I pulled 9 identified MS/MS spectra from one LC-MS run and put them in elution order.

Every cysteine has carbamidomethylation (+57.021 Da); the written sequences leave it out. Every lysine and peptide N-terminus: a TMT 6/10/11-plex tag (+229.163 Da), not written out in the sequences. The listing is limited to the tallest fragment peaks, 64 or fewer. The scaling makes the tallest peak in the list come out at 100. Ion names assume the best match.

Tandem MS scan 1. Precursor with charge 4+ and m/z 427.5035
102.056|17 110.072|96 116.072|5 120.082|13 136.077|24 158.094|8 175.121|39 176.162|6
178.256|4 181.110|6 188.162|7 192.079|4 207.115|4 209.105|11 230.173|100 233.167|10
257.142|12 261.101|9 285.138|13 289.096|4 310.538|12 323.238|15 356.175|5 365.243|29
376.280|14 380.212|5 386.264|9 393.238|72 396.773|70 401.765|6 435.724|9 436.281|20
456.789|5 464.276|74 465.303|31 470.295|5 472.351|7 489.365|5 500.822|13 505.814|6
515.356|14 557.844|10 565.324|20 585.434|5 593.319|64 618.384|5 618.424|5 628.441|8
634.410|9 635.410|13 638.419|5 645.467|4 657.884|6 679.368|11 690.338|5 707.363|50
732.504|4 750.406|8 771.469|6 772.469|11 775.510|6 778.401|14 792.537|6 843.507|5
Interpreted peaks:
- y1, 175.121
- y3, 645.467
- y3 2+, 323.238
- y4, 792.537
- y4 2+, 396.773
- y5 2+, 465.303
- y5 3+, 310.538
- y6 2+, 500.822
- y7 2+, 557.844
- y9 2+, 657.884
- b1, 393.238
- b2, 464.276
- b3, 593.319
- b4, 707.363
- b5, 778.401
- y1-NH3, 158.094
- y2-NH3, 515.356
- y3-NH3, 628.441
- y4-NH3, 775.510
- y5-NH3 2+, 456.789
- b4-NH3, 690.338
- a1, 365.243
- a2, 436.281
- a3, 565.324
- a4, 679.368
- a5, 750.406
- int AH-CO, 181.110
- int AH, 209.105
- int HF-CO, 257.142
- int HF, 285.138
- int AHF, 356.175
- int FIK, 618.424
- imm. E, 102.056
- imm. H, 110.072
- imm. F, 120.082
- imm. Y, 136.077
- whole tag, 230.173
Top candidate: YAENAHFIKR (prob. 99%)
Calculated monoisotopic mass: 1705.9670 Da
Precursor error: +10.5 ppm
Source protein: Tryptophanase (tnaA, Q24Q61)
Organism: Desulfitobacterium hafniense
Observed mass: 1705.985 Da
Residues the ladder does not order: I8-K9

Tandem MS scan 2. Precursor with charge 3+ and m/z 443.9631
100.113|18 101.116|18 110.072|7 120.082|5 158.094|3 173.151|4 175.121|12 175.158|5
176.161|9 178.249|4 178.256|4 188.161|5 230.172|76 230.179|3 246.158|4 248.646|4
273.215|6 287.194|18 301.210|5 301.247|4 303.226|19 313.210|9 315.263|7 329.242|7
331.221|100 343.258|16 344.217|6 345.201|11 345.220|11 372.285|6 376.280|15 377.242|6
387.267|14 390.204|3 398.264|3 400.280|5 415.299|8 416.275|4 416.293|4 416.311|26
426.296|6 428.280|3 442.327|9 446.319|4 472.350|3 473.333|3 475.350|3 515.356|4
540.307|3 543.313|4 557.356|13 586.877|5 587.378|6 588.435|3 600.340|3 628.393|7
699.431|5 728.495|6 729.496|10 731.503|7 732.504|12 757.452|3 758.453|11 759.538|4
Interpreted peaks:
- y1, 175.121
- y5 2+, 387.267
- b1, 343.258
- b2, 442.327
- b3, 557.356
- b4, 628.393
- b5, 699.431
- y1-NH3, 158.094
- y2-NH3, 515.356
- a1, 315.263
- whole tag, 230.172
Top candidate: IVDAAVKR (prob. 90%)
Calculated monoisotopic mass: 1328.8546 Da
Precursor error: +9.7 ppm
Source protein: Beta-ketoacyl-[acyl-carrier-protein] synthase III (fabH, B8FRS6)
Organism: Desulfitobacterium hafniense
Observed mass: 1328.867 Da
Residues the ladder does not order: V6-K7

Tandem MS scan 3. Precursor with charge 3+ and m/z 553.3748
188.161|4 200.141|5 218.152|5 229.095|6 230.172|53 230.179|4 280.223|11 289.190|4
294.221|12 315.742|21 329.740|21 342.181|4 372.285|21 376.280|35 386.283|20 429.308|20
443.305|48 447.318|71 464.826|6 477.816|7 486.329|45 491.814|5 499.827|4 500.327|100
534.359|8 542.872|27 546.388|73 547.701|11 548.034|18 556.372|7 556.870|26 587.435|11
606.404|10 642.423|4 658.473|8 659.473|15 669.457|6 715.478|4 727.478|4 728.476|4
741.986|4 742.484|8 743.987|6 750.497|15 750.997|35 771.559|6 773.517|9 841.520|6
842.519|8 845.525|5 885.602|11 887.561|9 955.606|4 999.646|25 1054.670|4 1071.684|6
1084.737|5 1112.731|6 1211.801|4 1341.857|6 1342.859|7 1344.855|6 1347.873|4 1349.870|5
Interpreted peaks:
- y1, 376.280
- y2, 447.318
- y3, 546.388
- y4, 659.473
- y5, 773.517
- y6, 887.561
- y8, 1071.684
- b1, 587.435
- b1 2+, 294.221
- b2, 658.473
- b2 2+, 329.740
- b3, 771.559
- b3 2+, 386.283
- b4, 885.602
- b4 2+, 443.305
- b5, 999.646
- b5 2+, 500.327
- b6, 1112.731
- b6 2+, 556.870
- b7, 1211.801
- b7 2+, 606.404
- y2-H2O, 429.308
- b5-NH3 2+, 491.814
- a6, 1084.737
- p-NH3 3+, 547.701
- int NN, 229.095
- int LNN, 342.181
- whole tag, 230.172
- p-NH3 3+ isotope, 548.034
Top candidate: KALNNIVAK (prob. 99%)
Calculated monoisotopic mass: 1657.0859 Da
Precursor error: +10.0 ppm
Source protein: DNA-directed RNA polymerase subunit beta' (rpoC, Q250N9)
Organism: Desulfitobacterium hafniense
Observed mass: 1657.103 Da
Residues the ladder does not order: none

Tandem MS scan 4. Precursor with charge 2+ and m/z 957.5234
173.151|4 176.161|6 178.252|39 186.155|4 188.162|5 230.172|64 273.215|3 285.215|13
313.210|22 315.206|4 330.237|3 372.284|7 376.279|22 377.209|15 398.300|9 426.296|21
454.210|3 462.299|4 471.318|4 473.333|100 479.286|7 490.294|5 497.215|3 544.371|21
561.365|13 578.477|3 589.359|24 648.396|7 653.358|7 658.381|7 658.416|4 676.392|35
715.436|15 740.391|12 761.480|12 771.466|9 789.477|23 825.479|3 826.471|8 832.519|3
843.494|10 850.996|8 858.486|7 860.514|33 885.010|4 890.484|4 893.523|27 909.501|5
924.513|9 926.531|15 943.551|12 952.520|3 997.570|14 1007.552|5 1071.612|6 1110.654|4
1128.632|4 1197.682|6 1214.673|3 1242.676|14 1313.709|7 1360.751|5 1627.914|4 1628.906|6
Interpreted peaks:
- y1, 376.279
- y2, 473.333
- y3, 544.371
- y4, 658.416
- y5, 715.436
- y6, 843.494
- b1, 377.209
- b2, 490.294
- b3, 653.358
- b4, 740.391
- b6, 924.513
- y6-NH3, 826.471
- y7-CH4SO, 926.531
- y8-CH4SO, 997.570
- y9-CH4SO, 1110.654
- y10-CH4SO, 1197.682
- y11-CH4SO, 1360.751
- b2-CH4SO, 426.296
- b3-CH4SO, 589.359
- b4-CH4SO, 676.392
- b5-CH4SO, 789.477
- b6-CH4SO, 860.514
- b7-CH4SO, 1007.552
- a2, 462.299
- whole tag, 230.172
Top candidate: M(+15.99)LYSLAM(+15.99)QGNAPK (prob. 99%)
Calculated monoisotopic mass: 1913.0156 Da
Precursor error: +8.7 ppm
Source protein: Amino acid permease-associated region (Dhaf_1325, B8G263)
Organism: Desulfitobacterium hafniense
Observed mass: 1913.032 Da
Residues the ladder does not order: L5-A6

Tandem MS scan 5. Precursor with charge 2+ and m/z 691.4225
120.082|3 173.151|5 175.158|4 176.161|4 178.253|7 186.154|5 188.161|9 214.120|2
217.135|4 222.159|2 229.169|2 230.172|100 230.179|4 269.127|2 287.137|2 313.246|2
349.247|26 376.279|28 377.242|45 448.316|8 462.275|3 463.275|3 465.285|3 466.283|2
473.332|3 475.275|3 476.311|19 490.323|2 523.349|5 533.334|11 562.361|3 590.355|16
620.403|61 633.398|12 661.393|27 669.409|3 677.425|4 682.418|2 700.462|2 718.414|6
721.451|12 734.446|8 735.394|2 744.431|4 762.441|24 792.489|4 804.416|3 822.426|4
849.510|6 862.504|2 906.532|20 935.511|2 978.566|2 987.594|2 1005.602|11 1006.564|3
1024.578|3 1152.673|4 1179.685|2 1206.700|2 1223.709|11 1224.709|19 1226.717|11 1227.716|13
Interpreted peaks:
- y1, 376.279
- y2, 523.349
- y3, 620.403
- y4, 721.451
- y5, 792.489
- y6, 849.510
- y7, 906.532
- y8, 1005.602
- b1, 377.242
- b2, 476.311
- b3, 533.334
- b4, 590.355
- b5, 661.393
- b6, 762.441
- b8, 1006.564
- y8-H2O, 987.594
- b6-H2O, 744.431
- a1, 349.247
- a2, 448.316
- a4, 562.361
- a5, 633.398
- a6, 734.446
- a8, 978.566
- p-H2O 2+, 682.418
- int VGG, 214.120
- int GGAT, 287.137
- imm. F, 120.082
- whole tag, 230.172
Top candidate: FVGGATPFK (prob. 99%)
Calculated monoisotopic mass: 1380.8171 Da
Precursor error: +9.6 ppm
Source protein: Restriction modification system DNA specificity domain protein (Dhaf_3953, B8FSH8)
Organism: Desulfitobacterium hafniense
Observed mass: 1380.830 Da
Residues the ladder does not order: none

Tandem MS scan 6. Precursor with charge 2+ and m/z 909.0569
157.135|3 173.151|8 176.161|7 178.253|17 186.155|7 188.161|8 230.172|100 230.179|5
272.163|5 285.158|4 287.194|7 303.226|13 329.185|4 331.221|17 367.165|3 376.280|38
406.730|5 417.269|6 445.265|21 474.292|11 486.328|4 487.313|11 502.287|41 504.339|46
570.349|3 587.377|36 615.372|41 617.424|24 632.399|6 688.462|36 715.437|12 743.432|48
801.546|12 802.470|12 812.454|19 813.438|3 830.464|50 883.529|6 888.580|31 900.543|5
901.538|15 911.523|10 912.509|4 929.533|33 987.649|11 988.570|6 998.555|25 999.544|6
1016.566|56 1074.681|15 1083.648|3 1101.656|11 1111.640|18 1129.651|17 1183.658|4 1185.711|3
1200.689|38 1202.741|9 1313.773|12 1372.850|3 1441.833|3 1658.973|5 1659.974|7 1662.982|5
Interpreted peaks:
- y1, 376.280
- y2, 504.339
- y3, 617.424
- y4, 688.462
- y5, 801.546
- y6, 888.580
- y7, 987.649
- y8, 1074.681
- y9, 1202.741
- y11, 1372.850
- b1, 331.221
- b2, 445.265
- b3, 502.287
- b4, 615.372
- b5, 743.432
- b6, 830.464
- b7, 929.533
- b8, 1016.566
- b9, 1129.651
- b10, 1200.689
- b11, 1313.773
- b12, 1441.833
- y2-H2O, 486.328
- y2-NH3, 487.313
- y9-NH3, 1185.711
- b6-H2O, 812.454
- b6-NH3, 813.438
- b7-H2O, 911.523
- b7-NH3, 912.509
- b8-H2O, 998.555
- b8-NH3, 999.544
- b9-H2O, 1111.640
- b10-NH3, 1183.658
- a1, 303.226
- a2, 417.269
- a3, 474.292
- a4, 587.377
- a5, 715.437
- a6, 802.470
- a7, 901.538
- a8, 988.570
- a9, 1101.656
- p-NH3 2+, 900.543
- int SIA, 272.163
- int NGL, 285.158
- int LQS, 329.185
- whole tag, 230.172
Top candidate: TNGLQSVSIAIQK (prob. 99%)
Calculated monoisotopic mass: 1816.0824 Da
Precursor error: +9.3 ppm
Source protein: Acriflavin resistance protein (Dhaf_4520, B8FWM3)
Organism: Desulfitobacterium hafniense
Observed mass: 1816.099 Da
Residues the ladder does not order: none

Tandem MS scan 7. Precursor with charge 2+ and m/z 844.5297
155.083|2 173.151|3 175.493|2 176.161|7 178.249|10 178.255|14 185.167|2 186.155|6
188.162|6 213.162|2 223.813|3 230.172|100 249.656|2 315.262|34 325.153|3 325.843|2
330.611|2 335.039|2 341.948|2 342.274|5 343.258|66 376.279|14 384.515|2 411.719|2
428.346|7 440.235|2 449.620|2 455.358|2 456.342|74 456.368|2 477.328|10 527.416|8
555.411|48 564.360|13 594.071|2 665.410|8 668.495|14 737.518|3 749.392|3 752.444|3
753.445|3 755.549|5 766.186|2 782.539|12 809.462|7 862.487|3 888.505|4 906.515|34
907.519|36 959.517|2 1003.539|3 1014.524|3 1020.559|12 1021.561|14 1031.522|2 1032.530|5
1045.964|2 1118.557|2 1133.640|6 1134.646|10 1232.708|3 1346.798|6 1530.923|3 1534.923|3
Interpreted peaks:
- y1, 376.279
- y2, 477.328
- y3, 564.360
- y4, 665.410
- y5, 752.444
- y6, 809.462
- y7, 906.515
- y8, 1020.559
- y9, 1133.640
- y10, 1232.708
- b1, 343.258
- b2, 456.342
- b3, 555.411
- b4, 668.495
- b5, 782.539
- y7-H2O, 888.505
- y8-NH3, 1003.539
- a1, 315.262
- a2, 428.346
- a3, 527.416
- int PG, 155.083
- int LV-CO, 185.167
- int LV, 213.162
- whole tag, 230.172
- y7 isotope, 907.519
- y8 isotope, 1021.561
Top candidate: ILVINPGSTSTK (prob. 99%)
Calculated monoisotopic mass: 1687.0286 Da
Precursor error: +9.6 ppm
Source protein: Probable butyrate kinase (buk, B8FQA1)
Organism: Desulfitobacterium hafniense
Observed mass: 1687.045 Da
Residues the ladder does not order: none

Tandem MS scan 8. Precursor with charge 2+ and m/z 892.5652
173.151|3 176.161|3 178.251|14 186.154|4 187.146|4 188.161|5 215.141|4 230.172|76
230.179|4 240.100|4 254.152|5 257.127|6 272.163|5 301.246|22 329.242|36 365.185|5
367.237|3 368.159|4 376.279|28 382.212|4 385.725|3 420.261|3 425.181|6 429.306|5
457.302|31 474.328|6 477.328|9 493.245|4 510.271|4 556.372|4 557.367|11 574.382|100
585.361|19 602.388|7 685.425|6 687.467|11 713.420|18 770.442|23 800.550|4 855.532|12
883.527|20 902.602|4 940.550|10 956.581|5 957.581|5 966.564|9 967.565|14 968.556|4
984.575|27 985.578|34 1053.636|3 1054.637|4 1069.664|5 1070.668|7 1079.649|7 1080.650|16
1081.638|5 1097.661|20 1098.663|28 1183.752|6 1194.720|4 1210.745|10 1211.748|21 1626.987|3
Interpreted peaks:
- y1, 376.279
- y2, 477.328
- y3, 574.382
- y4, 687.467
- y5, 800.550
- b1, 329.242
- b2, 457.302
- b3, 585.361
- b4, 713.420
- b5, 770.442
- b6, 883.527
- b7, 984.575
- b8, 1097.661
- b9, 1210.745
- y3-H2O, 556.372
- b7-H2O, 966.564
- b8-H2O, 1079.649
- a1, 301.246
- a2, 429.306
- a3, 557.367
- a4, 685.425
- a6, 855.532
- a7, 956.581
- a8, 1069.664
- int LT-CO, 187.146
- int LT, 215.141
- int GLT-H2O, 254.152
- int QQ, 257.127
- int GLT, 272.163
- whole tag, 230.172
- a7 isotope, 957.581
Top candidate: VQQQGLTLIPTK (prob. 99%)
Calculated monoisotopic mass: 1783.0973 Da
Precursor error: +10.4 ppm
Source protein: SsrA-binding protein (smpB, B8FXV6)
Organism: Desulfitobacterium hafniense
Observed mass: 1783.116 Da
Residues the ladder does not order: none

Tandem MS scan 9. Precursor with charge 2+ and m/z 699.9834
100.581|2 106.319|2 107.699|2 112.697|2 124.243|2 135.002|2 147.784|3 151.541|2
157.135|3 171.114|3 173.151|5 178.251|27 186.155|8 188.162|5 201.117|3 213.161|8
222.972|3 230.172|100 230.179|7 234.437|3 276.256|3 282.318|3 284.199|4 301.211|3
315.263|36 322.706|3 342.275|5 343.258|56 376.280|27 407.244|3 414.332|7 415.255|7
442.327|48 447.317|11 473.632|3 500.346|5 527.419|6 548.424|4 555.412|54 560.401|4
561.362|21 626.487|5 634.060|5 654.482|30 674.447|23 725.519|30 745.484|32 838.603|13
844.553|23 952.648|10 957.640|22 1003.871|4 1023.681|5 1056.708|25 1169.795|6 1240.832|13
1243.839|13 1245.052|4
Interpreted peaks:
- y1, 376.280
- y2, 447.317
- y3, 561.362
- y4, 674.447
- y5, 745.484
- y6, 844.553
- y7, 957.640
- y8, 1056.708
- b1, 343.258
- b2, 442.327
- b3, 555.412
- b4, 654.482
- b5, 725.519
- b6, 838.603
- b7, 952.648
- b8, 1023.681
- a1, 315.263
- a2, 414.332
- a3, 527.419
- a4, 626.487
- int VA, 171.114
- int VL, 213.161
- int LVA, 284.199
- whole tag, 230.172
Top candidate: IVLVALNAK (prob. 99%)
Calculated monoisotopic mass: 1397.9376 Da
Precursor error: +10.5 ppm
Source protein: Radical SAM domain protein (Dhaf_4724, B8FYW7)
Organism: Desulfitobacterium hafniense
Observed mass: 1397.952 Da
Residues the ladder does not order: none

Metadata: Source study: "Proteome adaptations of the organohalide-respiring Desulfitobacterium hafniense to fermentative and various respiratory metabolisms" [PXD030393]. Sample organism: Desulfitobacterium hafniense DCB-2. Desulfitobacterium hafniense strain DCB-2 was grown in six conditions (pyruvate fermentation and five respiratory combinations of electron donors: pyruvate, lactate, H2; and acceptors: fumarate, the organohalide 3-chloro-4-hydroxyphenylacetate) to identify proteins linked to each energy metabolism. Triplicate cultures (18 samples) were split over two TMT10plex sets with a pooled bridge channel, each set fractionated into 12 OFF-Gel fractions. Sample details: strain: DCB-2; material: cells; extract: OFF-Gel peptide fraction; fraction: 12. Proteins were proteolysed with trypsin. Mass spectrometer Orbitrap Fusion Lumos, fragmentation HCD.